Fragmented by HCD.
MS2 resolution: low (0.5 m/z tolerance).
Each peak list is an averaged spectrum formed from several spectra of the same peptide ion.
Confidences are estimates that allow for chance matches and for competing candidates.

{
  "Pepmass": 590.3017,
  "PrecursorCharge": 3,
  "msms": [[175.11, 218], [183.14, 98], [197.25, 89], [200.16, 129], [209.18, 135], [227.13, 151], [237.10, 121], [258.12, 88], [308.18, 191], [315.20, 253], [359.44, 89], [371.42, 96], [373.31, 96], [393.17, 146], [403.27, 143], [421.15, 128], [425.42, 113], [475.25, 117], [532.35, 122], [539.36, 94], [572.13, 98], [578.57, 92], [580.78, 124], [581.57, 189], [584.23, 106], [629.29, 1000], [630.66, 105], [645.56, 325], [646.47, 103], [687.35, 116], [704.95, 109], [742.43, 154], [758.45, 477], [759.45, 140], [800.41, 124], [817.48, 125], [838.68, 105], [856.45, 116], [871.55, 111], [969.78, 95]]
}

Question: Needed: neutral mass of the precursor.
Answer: 1767.883 Da, found by subtracting 1.00728 from the m/z and multiplying the difference by 3.

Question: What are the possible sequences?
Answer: INYDFFLNLPEIDR
Posterior probability: 0.99

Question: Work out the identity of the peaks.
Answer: y1 +R (175.11) | y3 +ID (403.27) | y4 +E (532.35) | y5 +P (629.29) | y5^2 (315.20) | y6 +L (742.43) | y7 +N (856.45) | b6 (800.41) | a2 (200.16)

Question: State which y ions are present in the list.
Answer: y1, y3, y4, y5, y6 and y7.

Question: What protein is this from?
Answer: Probable pyruvate-flavodoxin oxidoreductase (ydbK, P52647), residues 782 to 795.

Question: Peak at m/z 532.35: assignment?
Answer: At m/z 532.35: y4, corresponding to the last 4 residues (EIDR), charge 1+.